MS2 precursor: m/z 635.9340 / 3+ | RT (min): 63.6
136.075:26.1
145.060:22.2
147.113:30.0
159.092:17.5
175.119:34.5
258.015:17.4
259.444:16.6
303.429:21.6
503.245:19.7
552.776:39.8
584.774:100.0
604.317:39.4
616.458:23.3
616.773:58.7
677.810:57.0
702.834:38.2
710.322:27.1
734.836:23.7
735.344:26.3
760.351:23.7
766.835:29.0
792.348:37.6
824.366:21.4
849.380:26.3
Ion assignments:
136.075: imm. Y
145.060: b2
159.092: imm. W
175.119: y1
584.774: y9-CH4SO²⁺
616.773: y9²⁺
734.836: y11-CH4SO²⁺
735.344: y11-CH4SO²⁺ M+1
766.835: y11²⁺
Ranking:
- SGNDNWYM(+15.99)LSM(+15.99)DERR | strong
PTMs: oxidation on M8 and oxidation on M11
Elemental formula: C77H116N24O29S2
Precursor error: +1.1 ppm
Bonds covered: 4 of 14
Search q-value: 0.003
Species: Bacillus atrophaeus

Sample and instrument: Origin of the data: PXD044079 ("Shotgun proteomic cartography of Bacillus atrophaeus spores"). Organism: Bacillus atrophaeus ATCC 9372. Experimental condition: strain: ATCC 9372; material: spores; extract: SDS-PAGE single band, trypsin digest. Peptides were generated by digestion with trypsin. The mass spectrometer was Q Exactive HF.